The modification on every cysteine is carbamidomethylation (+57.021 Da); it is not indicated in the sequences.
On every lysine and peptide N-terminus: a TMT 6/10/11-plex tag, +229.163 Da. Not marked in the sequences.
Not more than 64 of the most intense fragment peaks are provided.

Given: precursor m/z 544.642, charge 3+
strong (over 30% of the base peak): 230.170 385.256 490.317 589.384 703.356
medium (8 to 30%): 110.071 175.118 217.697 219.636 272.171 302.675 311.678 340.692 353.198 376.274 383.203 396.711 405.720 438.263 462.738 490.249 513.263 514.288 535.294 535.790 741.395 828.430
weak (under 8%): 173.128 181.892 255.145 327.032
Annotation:
110.071 H immonium
219.636 b(2)^2+
230.170 whole tag
311.678 b(4)-H2O^2+
376.274 y(1)
405.720 b(6)-H2O^2+
438.263 b(2)
462.738 b(7)-H2O^2+
490.317 y(2)
513.263 b(8)-H2O^2+
589.384 y(3)
741.395 b(5)
828.430 b(6)
Candidate: AHTTTSNTVNK, confident, 99%
Modifications: only the fixed ones
Formula: C63[13C]8H120N18[15N]2O23
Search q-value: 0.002
Observed mass: 1630.904 Da

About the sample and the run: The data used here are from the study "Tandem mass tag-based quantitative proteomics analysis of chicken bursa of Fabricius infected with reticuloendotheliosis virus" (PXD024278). Sample origin: Gallus gallus. The proteins underwent trypsin digestion. Acquisition details: instrument Q Exactive Plus, fragmentation HCD.